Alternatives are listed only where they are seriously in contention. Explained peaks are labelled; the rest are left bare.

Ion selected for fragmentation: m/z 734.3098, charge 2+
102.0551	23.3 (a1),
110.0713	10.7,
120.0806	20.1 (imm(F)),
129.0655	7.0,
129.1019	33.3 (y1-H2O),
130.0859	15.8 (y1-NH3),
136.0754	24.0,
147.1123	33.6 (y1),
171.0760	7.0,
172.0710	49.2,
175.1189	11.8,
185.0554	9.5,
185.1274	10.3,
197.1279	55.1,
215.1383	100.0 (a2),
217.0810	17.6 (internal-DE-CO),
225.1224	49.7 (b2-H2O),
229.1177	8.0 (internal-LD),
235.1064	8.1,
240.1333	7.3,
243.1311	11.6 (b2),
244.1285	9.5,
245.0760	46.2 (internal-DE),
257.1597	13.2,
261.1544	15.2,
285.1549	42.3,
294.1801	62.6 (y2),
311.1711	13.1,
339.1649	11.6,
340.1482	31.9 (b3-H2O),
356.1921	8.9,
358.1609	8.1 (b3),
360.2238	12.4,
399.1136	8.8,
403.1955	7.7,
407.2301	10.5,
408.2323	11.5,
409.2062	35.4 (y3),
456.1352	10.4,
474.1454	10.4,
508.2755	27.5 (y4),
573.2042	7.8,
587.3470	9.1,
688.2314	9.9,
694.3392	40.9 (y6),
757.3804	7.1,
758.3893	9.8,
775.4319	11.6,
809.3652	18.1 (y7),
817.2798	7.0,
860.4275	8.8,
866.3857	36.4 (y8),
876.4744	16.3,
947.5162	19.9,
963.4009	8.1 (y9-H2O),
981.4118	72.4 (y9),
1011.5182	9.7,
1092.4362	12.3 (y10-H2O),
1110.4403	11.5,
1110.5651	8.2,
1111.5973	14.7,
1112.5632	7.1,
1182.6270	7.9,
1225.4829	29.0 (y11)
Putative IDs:
  ELDEN(deam)GDGEVDFK	0.99
Modifications: deamidation on N5; Molecular formula: C61H90N14O28; Calculated monoisotopic mass: 1466.6049 Da; Error: +0.1 ppm; Intensity explained: 57%; From protein: Protein S100-A1 (S100a1, P56565); Measured neutral mass: 1466.605 Da

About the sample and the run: Species of origin: Mus musculus. Sample details: genotype: wild type. The digest was prepared with trypsin. Fragmentation by HCD; spectra measured on Q Exactive Plus.